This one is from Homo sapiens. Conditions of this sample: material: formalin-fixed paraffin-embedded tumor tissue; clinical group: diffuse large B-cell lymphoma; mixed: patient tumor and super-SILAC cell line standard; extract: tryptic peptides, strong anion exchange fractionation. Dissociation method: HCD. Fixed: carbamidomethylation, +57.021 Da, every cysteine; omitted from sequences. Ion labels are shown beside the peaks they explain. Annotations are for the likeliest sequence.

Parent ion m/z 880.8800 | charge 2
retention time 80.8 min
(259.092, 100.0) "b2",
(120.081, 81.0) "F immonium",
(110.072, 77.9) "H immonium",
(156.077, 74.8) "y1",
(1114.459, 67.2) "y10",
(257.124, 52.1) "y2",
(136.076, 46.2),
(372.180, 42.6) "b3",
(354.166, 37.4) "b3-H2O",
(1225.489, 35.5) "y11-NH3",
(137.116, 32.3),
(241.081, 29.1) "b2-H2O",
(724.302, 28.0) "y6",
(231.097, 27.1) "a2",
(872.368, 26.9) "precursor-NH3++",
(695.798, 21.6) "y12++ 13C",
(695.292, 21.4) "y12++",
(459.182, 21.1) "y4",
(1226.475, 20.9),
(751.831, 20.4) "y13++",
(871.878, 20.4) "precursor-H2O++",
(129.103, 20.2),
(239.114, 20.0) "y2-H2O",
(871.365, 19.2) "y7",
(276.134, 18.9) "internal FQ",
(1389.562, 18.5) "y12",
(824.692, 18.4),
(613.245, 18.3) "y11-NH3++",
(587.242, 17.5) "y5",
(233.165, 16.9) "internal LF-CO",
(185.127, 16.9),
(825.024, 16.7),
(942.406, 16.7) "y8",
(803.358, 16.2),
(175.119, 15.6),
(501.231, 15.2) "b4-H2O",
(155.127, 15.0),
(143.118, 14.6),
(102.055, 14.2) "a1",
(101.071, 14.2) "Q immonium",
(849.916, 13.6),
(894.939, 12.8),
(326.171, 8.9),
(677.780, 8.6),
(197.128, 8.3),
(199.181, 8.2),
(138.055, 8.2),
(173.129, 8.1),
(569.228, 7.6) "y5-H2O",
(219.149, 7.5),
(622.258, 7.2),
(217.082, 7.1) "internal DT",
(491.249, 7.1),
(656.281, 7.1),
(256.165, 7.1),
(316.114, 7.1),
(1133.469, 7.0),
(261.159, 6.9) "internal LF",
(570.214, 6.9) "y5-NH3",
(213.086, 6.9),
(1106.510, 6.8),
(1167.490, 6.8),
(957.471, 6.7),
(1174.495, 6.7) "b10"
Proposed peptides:
#1 EELFQGDAFHQSDTH (confidence 0.99)
Theoretical neutral mass: 1759.7438 Da
Protein: Glucose-6-phosphate 1-dehydrogenase (G6PD, P11413)
Residues: 18-32
Taxon: Homo sapiens
Neutral mass: 1759.745 Da
Residues whose order the peaks leave open: F4-Q5, G6-D7, S12-D13